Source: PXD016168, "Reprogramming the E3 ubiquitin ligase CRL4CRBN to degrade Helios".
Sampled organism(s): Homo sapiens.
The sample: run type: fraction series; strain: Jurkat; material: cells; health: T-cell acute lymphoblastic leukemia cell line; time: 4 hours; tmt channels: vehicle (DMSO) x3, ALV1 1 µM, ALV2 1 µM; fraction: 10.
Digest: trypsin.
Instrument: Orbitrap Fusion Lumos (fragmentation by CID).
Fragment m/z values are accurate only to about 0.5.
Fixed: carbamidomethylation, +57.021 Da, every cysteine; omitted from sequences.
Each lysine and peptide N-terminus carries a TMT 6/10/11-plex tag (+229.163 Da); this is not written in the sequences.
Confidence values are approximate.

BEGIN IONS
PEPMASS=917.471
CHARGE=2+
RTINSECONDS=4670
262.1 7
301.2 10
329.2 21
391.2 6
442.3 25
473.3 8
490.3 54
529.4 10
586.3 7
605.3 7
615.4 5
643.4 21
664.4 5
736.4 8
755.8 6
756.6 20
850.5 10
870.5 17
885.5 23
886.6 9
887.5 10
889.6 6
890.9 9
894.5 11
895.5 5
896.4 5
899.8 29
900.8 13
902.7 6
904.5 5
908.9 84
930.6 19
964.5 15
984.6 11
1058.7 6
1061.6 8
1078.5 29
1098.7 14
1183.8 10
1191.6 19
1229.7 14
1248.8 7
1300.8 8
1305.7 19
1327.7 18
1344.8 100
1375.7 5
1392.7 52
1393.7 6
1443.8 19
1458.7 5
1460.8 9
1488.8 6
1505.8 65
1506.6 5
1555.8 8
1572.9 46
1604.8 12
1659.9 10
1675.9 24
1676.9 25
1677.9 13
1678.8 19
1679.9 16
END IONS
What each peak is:
y2 +SR	262.1
y3 +E	391.2
y4 +V	490.3
y5 +D	605.3
y6 +M	736.4
y7 +N	850.5
y8 +N	964.5
y9 +N	1078.5
y10 +L	1191.6
y11 +N	1305.7
y12 +S	1392.7
y13 +L	1505.8
b1 +V	329.2
b2 +L	442.3
b3 +S	529.4
b4 +N	643.4
b5 +L	756.6
b6 +N	870.5
b7 +N	984.6
b8 +N	1098.7
b9 +M	1229.7
b10 +D	1344.8
b11 +V	1443.8
b12 +E	1572.9
b13 +S	1659.9
y4-NH3	473.3
y9-NH3	1061.6
y12-NH3	1375.7
y13-NH3	1488.8
b10-NH3	1327.7
b12-NH3	1555.8
a1	301.2
precursor-H2O 2+	908.9
y12 iso1	1393.7
y13 iso1	1506.6
Rank 1: VLSNLNNNMDVESR, confident
Modified residues: only the fixed ones
Calculated mass: 1832.9254 Da
Explained intensity: 70%
Backbone bonds with an ion: 13 of 13
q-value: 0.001
Organism: Homo sapiens
Observed mass: 1832.927 Da
Peptide ends: one end was not made by the enzyme
Order not shown by the fragments: none